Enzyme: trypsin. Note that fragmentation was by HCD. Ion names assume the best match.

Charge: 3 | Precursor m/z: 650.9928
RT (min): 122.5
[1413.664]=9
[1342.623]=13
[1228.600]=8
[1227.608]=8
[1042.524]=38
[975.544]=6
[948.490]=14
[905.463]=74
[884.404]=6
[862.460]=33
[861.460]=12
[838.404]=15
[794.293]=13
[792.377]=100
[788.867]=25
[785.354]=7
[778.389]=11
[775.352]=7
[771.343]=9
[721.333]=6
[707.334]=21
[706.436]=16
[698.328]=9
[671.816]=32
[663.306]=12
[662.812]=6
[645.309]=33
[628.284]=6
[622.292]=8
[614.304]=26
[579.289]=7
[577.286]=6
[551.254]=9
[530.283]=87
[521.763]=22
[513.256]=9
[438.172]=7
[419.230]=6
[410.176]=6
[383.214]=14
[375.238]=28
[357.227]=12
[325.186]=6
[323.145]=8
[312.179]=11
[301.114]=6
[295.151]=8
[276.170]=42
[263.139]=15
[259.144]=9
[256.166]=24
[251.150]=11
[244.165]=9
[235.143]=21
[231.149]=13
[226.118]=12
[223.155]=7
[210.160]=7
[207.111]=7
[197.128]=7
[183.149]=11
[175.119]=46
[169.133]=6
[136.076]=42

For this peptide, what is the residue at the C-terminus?
The residue is arginine (R).

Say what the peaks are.
175.12 y1
312.18 y2
383.21 y3
530.28 y4
645.31 y5
792.38 y6
905.46 y7
1042.52 y8
521.76 y8^2+
1227.61 y10
614.30 y10^2+
1342.62 y11
671.82 y11^2+
1413.66 y12
707.33 y12^2+
788.87 y13^2+
838.40 y14^2+
276.17 b2
375.24 b3
295.15 y2-NH3
513.26 y4-NH3
628.28 y5-NH3
775.35 y6-NH3
662.81 y11-H2O^2+
663.31 y11-NH3^2+
698.33 y12-H2O^2+
259.14 b2-NH3
357.23 b3-H2O
223.16 int(HL-CO)
235.14 int(VY-CO)
251.15 int(HL)
263.14 int(VY)
301.11 int(N(deam)GQ)
323.15 int(GQH)
438.17 int(N(deam)GQH)
136.08 immonium Y

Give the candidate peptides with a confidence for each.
{"FKVYAN(deam)GQHLFDFAHR": "secure"}

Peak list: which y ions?
y1, y2, y3, y4, y5, y6, y7, y8, y10, y11, y12, y13 and y14.

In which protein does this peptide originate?
Galectin-4 (LGALS4, P56470), residues 285 to 300.

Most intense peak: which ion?
You are looking at y6 at m/z 792.377, which corresponds to the last 6 residues (FDFAHR), charge 1+.